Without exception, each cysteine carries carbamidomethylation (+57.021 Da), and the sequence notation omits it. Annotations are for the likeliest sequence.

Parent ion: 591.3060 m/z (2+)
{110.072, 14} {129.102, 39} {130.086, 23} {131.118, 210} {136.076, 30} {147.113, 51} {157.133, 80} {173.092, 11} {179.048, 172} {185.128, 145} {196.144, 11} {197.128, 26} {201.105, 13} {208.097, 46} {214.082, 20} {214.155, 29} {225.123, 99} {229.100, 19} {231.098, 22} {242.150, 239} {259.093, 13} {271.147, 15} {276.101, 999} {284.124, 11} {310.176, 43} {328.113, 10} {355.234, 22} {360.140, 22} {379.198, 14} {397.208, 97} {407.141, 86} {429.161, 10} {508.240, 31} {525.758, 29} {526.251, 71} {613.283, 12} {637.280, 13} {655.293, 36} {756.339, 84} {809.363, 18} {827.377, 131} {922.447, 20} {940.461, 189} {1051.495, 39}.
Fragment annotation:
m/z 242.150: b2
m/z 940.461: y8
m/z 827.377: y7
m/z 225.123: b2-NH3
m/z 397.208: y3
m/z 756.339: y6
m/z 526.251: y4
m/z 147.113: y1
m/z 310.176: y2
m/z 1051.495: y9-NH3
m/z 129.102: y1-H2O
m/z 655.293: y5
m/z 508.240: y4-H2O
m/z 136.076: Imm-Y
m/z 214.155: a2
m/z 525.758: y9-H2O^2
m/z 130.086: y1-NH3
m/z 360.140: TEE internal
m/z 355.234: b3
m/z 922.447: y8-H2O
m/z 809.363: y7-H2O
m/z 379.198: y3-H2O
m/z 637.280: y5-H2O
Proposed peptide: LQLATEESYK [secure]
Error: -0.1 ppm
Cleavages seen: 8 of 9
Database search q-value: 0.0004
Measured neutral mass: 1180.597 Da

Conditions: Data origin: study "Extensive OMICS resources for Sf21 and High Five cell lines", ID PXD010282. Species in the dataset: Spodoptera frugiperda and Trichoplusia ni. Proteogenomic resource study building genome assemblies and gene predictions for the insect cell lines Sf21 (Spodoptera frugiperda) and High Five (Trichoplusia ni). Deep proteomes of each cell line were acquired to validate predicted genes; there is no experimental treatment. Conditions of this sample: strain: Sf21; material: cells; extract: tryptic peptides, high pH reversed-phase prefractionated; method: MaxQuant Andromeda peak list, HCD FTMS. Digestion protease: trypsin. Where isotope peaks gave a fragment's charge, it was converted to its singly charged m/z.